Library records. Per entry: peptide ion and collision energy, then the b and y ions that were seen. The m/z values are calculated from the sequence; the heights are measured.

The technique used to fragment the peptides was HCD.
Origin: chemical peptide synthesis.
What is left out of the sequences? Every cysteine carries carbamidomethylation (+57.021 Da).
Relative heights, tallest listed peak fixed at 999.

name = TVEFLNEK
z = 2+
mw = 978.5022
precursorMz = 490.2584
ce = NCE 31
idx, m/z, I, ion
1, 147.1128, 40, y1
2, 201.1234, 400, b2
3, 276.1554, 70, y2
4, 330.1660, 50, b3
5, 390.1983, 270, y3
6, 503.2824, 180, y4
7, 650.3508, 310, y5
8, 779.3934, 999, y6
9, 878.4618, 60, y7

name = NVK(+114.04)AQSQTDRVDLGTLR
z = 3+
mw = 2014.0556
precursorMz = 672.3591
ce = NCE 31
idx, m/z, I, ion
1, 175.1190, 50, y1
2, 214.1186, 90, b2
3, 446.2722, 20, y4
4, 456.2565, 130, b3
5, 465.2800, 70, y8++
6, 527.2936, 20, b4
7, 559.3562, 150, y5
8, 573.3173, 40, y10++
9, 637.3466, 40, y11++
10, 655.3522, 30, b5
11, 674.3832, 20, y6
12, 680.8626, 190, y12++
13, 744.8919, 310, y13++
14, 773.4516, 10, y7
15, 780.4105, 999, y14++
16, 785.4026, 120, b13++
17, 901.4794, 719, y15++
18, 951.0136, 20, y16++

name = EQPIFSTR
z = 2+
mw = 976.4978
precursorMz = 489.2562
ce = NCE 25
idx, m/z, I, ion
1, 258.1085, 220, b2
2, 276.1666, 20, y2
3, 360.7056, 819, y6++
4, 363.1987, 140, y3
5, 510.2671, 310, y4
6, 623.3511, 50, y5
7, 720.4039, 999, y6